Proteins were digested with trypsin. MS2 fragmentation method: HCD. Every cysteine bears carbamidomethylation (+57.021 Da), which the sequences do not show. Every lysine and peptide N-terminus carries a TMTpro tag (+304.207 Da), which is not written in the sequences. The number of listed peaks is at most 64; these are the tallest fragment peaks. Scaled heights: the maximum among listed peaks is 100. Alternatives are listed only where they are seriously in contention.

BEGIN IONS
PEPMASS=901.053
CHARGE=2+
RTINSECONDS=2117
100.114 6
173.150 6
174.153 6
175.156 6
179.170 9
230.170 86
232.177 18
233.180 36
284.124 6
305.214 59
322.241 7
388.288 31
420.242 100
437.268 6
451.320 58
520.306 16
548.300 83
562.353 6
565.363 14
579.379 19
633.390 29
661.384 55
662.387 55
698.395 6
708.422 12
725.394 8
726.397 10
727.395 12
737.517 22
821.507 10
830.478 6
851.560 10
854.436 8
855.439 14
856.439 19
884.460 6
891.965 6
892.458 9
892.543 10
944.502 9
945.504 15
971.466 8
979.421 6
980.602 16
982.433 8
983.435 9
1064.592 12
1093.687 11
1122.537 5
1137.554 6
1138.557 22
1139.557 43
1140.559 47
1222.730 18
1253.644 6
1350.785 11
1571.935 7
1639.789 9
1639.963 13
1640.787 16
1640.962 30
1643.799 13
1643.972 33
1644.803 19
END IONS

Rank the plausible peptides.
KNELEQK
Match probability: 99%
Next best: none in contention

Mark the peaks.
cleaved tag = 305.21, y1 = 451.32, y2-NH3 = 562.35, y2 = 579.38, y3 = 708.42, b1 = 737.52, y4 = 821.51, b2 = 851.56, parent-NH3++ = 892.54, b3 = 980.60, y6 = 1064.59, b4 = 1093.69, b5 = 1222.73, b6 = 1350.79
Probably co-isolated: DQLPADECNK/2 at m/z 899.47, with b2 = 548.30, y2 = 565.36, b3 = 661.38, y3 = 725.39, y4 = 854.44, b6 = 944.50, y7 = 1137.55